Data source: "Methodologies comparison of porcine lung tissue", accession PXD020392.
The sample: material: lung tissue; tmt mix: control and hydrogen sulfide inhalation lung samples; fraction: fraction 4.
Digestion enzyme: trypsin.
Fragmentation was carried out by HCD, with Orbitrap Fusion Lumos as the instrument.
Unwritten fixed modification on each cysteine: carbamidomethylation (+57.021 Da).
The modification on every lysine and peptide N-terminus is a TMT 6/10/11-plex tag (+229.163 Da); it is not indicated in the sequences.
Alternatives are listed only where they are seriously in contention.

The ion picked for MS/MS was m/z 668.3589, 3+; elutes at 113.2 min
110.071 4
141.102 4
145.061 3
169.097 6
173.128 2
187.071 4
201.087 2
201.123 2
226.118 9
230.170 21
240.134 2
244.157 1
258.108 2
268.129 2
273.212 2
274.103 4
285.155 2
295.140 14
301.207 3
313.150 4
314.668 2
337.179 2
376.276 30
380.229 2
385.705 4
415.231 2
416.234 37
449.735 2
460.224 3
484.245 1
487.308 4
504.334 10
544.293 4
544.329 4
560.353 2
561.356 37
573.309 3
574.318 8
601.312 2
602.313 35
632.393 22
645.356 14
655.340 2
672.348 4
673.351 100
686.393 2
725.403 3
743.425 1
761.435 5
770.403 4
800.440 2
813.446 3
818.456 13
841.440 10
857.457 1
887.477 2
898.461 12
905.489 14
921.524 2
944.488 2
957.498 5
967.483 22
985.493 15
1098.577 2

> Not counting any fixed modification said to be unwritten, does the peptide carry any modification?
No reportable modification.

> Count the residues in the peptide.
Number of residues: 16.

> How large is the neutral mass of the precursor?
2002.055 Da [(m/z − 1.00728) × 3].

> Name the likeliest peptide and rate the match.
{"ADWAPAGSLSGEAGQK": "secure, 99%"}

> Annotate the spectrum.
int(AP-CO) at 141.102; int(GS) at 145.061; int(AP) at 169.097; int(SL-CO) at 173.128; int(GE) at 187.071; int(EA) at 201.087; int(SL) at 201.123; int(PAG) at 226.118; cleaved tag at 230.170; int(APA) at 240.134; y2-NH3^2 at 244.157; int(GEA) at 258.108; a1 at 273.212; int(SGE) at 274.103; b1 at 301.207; int(PAGS) at 313.150; y1 at 376.276; b2 at 416.234; y2-NH3 at 487.308; y2 at 504.334; y3-NH3 at 544.329; y3 at 561.356; y10-NH3^2 at 573.309; a3 at 574.318; b3 at 602.313; y4 at 632.393; a4 at 645.356; b4-H2O at 655.340; b4 at 673.351; y5-H2O at 743.425; y5 at 761.435; b5 at 770.403; y6-H2O at 800.440; a6 at 813.446; y6 at 818.456; b6 at 841.440; y7-H2O at 887.477; b7 at 898.461; y7 at 905.489; a8 at 957.498; b8-H2O at 967.483; b8 at 985.493; b9 at 1098.577
Apparently also in the isolation window: DDILNGSHPVSFDK, charge 3, m/z 668.03; its peaks: b2 at 460.224; b4 at 686.393; y4 at 725.403; b6 at 857.457; y6 at 921.524; b7 at 944.488